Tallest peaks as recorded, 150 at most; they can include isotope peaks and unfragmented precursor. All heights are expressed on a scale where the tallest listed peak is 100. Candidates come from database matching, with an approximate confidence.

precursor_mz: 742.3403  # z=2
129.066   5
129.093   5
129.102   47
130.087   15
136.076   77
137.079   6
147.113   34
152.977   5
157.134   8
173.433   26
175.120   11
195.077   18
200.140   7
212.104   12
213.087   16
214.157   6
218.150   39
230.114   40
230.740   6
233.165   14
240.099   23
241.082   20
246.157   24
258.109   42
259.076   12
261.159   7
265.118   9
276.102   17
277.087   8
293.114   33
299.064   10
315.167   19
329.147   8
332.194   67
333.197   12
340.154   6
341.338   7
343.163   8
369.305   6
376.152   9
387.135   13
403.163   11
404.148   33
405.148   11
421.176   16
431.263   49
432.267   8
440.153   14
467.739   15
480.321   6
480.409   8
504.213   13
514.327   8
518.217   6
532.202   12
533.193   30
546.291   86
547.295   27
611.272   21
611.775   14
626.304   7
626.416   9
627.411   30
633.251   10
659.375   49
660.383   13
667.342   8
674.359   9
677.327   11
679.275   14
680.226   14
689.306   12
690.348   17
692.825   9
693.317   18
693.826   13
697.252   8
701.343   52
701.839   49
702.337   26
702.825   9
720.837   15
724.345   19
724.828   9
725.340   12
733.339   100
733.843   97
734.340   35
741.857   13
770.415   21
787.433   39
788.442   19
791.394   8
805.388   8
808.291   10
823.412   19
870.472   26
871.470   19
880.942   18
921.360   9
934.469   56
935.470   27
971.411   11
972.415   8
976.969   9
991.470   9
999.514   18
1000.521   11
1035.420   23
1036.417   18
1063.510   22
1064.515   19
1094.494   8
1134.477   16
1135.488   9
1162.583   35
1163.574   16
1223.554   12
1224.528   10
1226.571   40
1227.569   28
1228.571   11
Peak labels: 733.339 [prec-18(2+)], 733.843 [prec-18(2+) M+1], 546.291 [y5], 136.076 [imm(Y)], 332.194 [y3], 934.469 [y8], 431.263 [y4], 659.375 [y6], 129.102 [y1-18], 258.109 [b2], 1226.571 [y10], 230.114 [a2], 787.433 [y7], 218.150 [y2], 1162.583 [y10-64], 734.340 [prec-18(2+) M+2], 147.113 [y1], 404.148 [b3-17], 293.114 [internal-EY], 533.193 [b4-17], 1227.569 [y10 M+1], 935.470 [y8 M+1], 547.295 [y5 M+1], 870.472 [y8-64], 240.099 [b2-18], 1035.420 [b8-18], 1063.510 [y9], 241.082 [b2-17], 788.442 [y7 M+1], 871.470 [y8-64 M+1], 1064.515 [y9 M+1], 315.167 [y3-17], 999.514 [y9-64], 1036.417 [b8-18 M+1], 276.102 [internal-M[Oxidation]Q], 421.176 [b3], 1134.477 [b9-18], 1163.574 [y10-64 M+1], 467.739 [y8(2+)], 130.087 [y1-17], 440.153 [internal-YEM[Oxidation]], 680.226 [b5-17], 504.213 [internal-M[Oxidation]QLD], 660.383 [y6 M+1], 387.135 [internal-EM[Oxidation]Q-18], 259.076 [internal-EM[Oxidation]-18], 333.197 [y3 M+1], 532.202 [b4-18], 1228.571 [y10 M+2], 1000.521 [y9-64 M+1], 405.148 [internal-EM[Oxidation]Q], 403.163 [b3-18], 633.251 [b5-64], 808.291 [b6-17], 921.360 [b7-17], 1135.488 [b9-18 M+1], 265.118 [internal-EY-28], 697.252 [b5], 432.267 [y4 M+1], 329.147 [internal-DVN], 277.087 [internal-EM[Oxidation]], 200.140 [y2-18], 137.079 [imm(Y) M+1]
Proposed sequence: QEYEM[Oxidation]QLDVNAK
Reliability: very strong
Theoretical neutral mass: 1482.6661 Da; Mass error: -0.0 ppm; Backbone bonds with an ion: 10 of 11; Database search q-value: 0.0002; From protein: Alpha-2-macroglobulin-P (A2m, Q6GQT1)

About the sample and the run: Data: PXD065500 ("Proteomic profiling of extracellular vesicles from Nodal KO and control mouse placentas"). Sample source (organism): Mus musculus. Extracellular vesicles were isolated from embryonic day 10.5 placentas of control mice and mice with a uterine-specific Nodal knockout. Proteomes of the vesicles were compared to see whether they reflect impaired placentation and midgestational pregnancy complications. Experimental condition: material: placental extracellular vesicles; time: embryonic day 10.5; extract: size exclusion chromatography EVs, gel band. The protein sample was treated with trypsin for digestion. Instrument used: Orbitrap Fusion.